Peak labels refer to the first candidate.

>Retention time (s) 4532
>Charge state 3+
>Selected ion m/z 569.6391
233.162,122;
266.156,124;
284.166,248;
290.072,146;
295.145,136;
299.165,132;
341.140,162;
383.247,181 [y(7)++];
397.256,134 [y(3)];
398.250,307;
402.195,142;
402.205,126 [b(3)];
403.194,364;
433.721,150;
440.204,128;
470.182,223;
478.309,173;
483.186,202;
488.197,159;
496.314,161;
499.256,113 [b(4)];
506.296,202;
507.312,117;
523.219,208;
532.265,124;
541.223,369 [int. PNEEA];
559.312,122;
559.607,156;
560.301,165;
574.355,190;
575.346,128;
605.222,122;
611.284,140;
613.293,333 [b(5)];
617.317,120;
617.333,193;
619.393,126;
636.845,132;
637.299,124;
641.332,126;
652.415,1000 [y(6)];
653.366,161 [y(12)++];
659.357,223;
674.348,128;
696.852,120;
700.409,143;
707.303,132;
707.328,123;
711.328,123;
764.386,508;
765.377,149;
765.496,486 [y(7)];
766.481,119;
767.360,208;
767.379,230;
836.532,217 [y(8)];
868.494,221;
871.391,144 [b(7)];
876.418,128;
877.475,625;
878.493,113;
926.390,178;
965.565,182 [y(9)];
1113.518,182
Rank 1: [Delta:H(2)C(2)]-VFEPNEEALGVVLHK (90%)
Modified residues: an acetaldehyde adduct on the N-terminus
Intensity explained: 27%
Bond coverage: 8 of 14
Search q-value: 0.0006
Organism: Homo sapiens
Measured neutral mass: 1705.895 Da

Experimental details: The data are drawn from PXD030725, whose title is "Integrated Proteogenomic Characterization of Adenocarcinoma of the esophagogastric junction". The sample derives from Homo sapiens. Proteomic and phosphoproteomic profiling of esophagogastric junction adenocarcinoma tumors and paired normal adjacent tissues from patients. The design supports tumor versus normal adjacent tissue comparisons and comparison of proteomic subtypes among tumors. Sample conditions: material: esophagogastric junction tissue. The proteins underwent trypsin digestion. The mass spectrometer used for acquisition was autoflex.